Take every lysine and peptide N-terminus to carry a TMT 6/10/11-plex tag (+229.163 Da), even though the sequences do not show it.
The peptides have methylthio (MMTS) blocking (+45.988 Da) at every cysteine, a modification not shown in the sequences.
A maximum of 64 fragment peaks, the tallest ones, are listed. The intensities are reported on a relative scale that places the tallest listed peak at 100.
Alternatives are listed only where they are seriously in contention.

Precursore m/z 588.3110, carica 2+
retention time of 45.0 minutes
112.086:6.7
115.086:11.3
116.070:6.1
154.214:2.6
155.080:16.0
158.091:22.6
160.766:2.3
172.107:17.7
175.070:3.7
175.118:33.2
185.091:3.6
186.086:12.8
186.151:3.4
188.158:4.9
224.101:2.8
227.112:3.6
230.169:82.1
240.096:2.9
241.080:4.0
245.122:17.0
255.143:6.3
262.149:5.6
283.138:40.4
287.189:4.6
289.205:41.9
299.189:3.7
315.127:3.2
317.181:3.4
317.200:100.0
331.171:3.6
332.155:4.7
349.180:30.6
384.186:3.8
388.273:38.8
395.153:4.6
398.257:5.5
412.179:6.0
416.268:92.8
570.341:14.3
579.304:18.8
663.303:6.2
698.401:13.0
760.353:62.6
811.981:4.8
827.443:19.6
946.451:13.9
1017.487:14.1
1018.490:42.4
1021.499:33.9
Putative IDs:
1. SVPGQESSR (99%)
Modifications: only the fixed ones; Elemental formula: C45[13C]4H83N14[15N]O18; Theoretical neutral mass: 1174.6145 Da; Mass error: -6.0 ppm; Matched intensity: 78%; Backbone bonds with an ion: 8 of 8; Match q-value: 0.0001; Organism: Rattus norvegicus
Peak assignments: imm R-17 (112.086); internal-PG (155.080); y1-17 (158.091); internal-SS (175.070); y1 (175.118); internal-GQ (186.086); whole tag (230.169); y2-17 (245.122); y2 (262.149); internal-PGQ (283.138); a1 (289.205); internal-GQE (315.127); b1 (317.200); y3-18 (331.171); y6(2+) (332.155); y3 (349.180); a2 (388.273); b2-18 (398.257); internal-PGQE (412.179); b2 (416.268); b4 (570.341); parent-18(2+) (579.304); y6 (663.303); b5 (698.401); y7 (760.353); b6 (827.443)

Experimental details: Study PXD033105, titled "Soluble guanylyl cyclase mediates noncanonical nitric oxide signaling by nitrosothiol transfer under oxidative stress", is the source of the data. Organisms in this study: Mus musculus and Rattus norvegicus. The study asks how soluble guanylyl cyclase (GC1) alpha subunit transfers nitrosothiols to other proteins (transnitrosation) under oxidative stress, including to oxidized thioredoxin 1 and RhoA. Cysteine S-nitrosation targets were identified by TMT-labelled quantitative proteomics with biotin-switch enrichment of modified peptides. Proteins digested with trypsin, TMT 10-plex labelled, pooled, high-pH RP fractionated; biotinylated (formerly S-nitrosated) peptides enriched by avidin affinity; nano-LC C18 on Orbitrap, data-dependent CID MS/MS. Proteins were subjected to digestion with trypsin. Measurements were performed with Q Exactive HF as the instrument.